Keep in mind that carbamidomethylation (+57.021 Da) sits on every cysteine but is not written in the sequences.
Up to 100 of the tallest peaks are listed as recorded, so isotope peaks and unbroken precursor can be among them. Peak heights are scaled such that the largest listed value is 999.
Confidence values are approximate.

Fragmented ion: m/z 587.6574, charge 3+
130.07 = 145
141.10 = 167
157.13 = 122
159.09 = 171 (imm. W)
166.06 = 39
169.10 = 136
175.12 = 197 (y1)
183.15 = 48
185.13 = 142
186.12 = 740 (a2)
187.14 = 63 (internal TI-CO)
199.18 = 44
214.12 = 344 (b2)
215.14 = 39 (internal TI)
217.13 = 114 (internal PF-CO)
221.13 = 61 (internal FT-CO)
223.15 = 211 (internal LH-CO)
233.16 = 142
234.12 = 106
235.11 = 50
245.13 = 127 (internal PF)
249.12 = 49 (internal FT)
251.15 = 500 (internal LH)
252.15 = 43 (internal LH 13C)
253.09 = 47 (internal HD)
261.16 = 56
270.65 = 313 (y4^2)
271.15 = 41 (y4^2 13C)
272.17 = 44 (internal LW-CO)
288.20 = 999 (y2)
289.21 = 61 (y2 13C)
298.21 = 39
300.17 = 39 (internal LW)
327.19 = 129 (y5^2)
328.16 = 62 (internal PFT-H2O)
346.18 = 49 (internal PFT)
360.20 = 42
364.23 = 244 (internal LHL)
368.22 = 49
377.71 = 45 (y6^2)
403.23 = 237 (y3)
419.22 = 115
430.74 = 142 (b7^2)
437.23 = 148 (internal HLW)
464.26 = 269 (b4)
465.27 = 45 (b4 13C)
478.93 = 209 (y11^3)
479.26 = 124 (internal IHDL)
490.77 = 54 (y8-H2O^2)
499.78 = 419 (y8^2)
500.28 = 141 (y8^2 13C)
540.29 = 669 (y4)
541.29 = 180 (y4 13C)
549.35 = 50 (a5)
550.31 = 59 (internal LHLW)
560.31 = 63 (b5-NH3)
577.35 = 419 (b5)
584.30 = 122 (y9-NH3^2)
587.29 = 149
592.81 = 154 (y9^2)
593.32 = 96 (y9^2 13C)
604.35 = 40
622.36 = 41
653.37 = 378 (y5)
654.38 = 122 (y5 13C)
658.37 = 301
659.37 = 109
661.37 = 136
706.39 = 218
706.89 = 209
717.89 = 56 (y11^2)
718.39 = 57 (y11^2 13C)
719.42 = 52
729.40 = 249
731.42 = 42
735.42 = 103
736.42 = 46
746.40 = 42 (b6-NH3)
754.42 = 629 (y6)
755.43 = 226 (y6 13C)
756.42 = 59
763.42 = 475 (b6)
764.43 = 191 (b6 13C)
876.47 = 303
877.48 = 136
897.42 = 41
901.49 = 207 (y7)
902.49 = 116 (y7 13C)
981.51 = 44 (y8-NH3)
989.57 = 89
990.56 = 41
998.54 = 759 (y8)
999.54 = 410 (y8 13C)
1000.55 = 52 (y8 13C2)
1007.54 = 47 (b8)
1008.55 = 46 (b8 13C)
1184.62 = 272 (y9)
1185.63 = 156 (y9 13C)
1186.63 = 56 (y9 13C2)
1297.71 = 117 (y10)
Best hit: NVLHLWPFTIHDLR
Certainty: 99%
PTMs: none; Elemental formula: C84H125N23O19; Calculated mass: 1759.9522 Da; Measured neutral mass: 1759.950 Da

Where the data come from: Sample origin: Homo sapiens. Sample details: run type: fraction series; strain: Hep3B; material: cells; health: hepatocellular carcinoma; method: Q Exactive, data-dependent LC-MS/MS; fraction: fraction 21. How were the ions fragmented? By HCD.